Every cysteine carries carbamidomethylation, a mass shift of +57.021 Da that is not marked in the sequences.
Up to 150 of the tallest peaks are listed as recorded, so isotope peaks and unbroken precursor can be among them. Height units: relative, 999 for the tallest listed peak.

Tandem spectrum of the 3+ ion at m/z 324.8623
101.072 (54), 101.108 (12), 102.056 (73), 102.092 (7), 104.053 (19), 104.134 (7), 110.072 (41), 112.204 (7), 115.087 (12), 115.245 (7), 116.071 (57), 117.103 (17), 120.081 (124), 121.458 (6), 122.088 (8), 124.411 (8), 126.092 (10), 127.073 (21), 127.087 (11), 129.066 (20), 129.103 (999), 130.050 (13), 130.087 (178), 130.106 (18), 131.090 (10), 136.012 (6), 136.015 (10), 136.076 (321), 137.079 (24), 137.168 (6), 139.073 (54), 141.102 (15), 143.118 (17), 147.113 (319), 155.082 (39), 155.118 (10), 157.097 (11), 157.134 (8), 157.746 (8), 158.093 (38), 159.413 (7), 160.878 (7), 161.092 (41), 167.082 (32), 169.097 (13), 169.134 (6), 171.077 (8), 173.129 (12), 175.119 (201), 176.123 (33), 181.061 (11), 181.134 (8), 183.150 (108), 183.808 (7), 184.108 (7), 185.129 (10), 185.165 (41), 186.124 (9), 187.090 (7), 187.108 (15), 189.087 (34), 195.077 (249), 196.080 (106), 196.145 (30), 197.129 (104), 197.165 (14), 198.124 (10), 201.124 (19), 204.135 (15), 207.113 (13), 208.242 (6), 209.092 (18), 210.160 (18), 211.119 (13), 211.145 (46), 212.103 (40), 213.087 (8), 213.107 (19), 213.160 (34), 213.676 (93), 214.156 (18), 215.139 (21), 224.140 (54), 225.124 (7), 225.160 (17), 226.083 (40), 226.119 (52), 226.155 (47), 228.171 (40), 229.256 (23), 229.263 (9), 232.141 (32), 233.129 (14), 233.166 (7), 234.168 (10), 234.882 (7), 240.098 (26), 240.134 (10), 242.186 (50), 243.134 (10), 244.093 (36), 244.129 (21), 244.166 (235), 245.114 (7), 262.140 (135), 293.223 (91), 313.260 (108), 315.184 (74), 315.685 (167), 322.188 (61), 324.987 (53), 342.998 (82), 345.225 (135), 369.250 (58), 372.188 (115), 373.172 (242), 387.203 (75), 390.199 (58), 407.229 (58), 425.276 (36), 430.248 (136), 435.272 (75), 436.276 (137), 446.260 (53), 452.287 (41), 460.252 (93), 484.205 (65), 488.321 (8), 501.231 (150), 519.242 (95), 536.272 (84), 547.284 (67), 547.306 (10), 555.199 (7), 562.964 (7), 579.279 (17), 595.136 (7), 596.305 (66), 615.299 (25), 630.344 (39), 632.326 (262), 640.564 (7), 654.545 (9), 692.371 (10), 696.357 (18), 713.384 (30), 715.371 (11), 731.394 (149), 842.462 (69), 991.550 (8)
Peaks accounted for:
y1 147.113
y2 262.140
y3 390.199
y4 519.242
y5 632.326
y6 731.394
y7^2+ 430.248
b2 242.186
y1-H2O 129.103
y1-NH3 130.087
y2-H2O 244.129
y2-NH3 245.114
y3-H2O 372.188
y3-NH3 373.172
y3-NH3^2+ 187.090
y4-H2O 501.231
y5-NH3 615.299
y6-H2O 713.384
y7-NH3 842.462
b2-NH3 225.160
a3 313.260
imm. Q 101.072
imm. K 101.108
imm. E 102.056
y1-H2O iso1 130.106
y1-NH3 iso1 131.090
Suggested sequence: IKVLEQDK
Assignment confidence: 0.99
Calculated mass: 971.5651 Da
Mass error: -0.1 ppm
Cleavages seen: 7 of 7
From protein: Desmoplakin (Dsp, E9Q557)
Observed mass: 971.565 Da

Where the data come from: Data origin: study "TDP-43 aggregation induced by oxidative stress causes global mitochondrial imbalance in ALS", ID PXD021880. The biological source of the sample is Mus musculus. Peptides were generated by digestion with trypsin. Spectra were acquired on Q Exactive HF. Multiply charged fragments may be listed at their singly charged m/z, since the data were charge-deconvoluted.